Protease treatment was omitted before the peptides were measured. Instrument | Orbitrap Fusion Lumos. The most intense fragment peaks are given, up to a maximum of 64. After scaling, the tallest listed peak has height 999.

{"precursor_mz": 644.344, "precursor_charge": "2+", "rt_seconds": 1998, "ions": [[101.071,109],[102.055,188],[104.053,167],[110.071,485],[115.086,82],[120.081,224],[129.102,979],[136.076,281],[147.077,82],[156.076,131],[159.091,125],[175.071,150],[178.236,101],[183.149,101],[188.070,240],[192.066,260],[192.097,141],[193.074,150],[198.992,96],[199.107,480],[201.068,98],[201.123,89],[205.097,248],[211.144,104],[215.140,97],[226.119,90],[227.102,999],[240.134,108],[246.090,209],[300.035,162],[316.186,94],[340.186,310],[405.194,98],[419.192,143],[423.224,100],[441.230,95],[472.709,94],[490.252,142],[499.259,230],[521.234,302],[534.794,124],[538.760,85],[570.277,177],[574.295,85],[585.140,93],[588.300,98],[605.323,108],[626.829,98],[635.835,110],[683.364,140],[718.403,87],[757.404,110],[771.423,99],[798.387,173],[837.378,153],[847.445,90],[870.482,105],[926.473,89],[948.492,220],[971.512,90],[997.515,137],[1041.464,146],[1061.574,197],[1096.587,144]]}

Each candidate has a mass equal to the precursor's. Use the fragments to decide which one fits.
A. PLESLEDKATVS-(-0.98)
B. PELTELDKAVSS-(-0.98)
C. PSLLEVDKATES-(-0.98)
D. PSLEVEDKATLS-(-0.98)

B = PELTELDKAVSS-(-0.98). Matched b and y ions stand at 3 for A, 16 for B, 0 for C and 0 for D.

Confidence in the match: high
Annotation:
imm(E): 102.055
y2: 192.097
a2: 199.107
b2: 227.102
b3: 340.186
b4-H2O: 423.224
b4: 441.230
b9-H2O 2+: 490.252
b9 2+: 499.259
b5: 570.277
y6-NH3: 588.300
y6: 605.323
p-NH3 2+: 635.835
b6: 683.364
y7: 718.403
b7: 798.387
y8: 847.445
b8: 926.473
y9: 948.492
b9: 997.515
y10: 1061.574
b10: 1096.587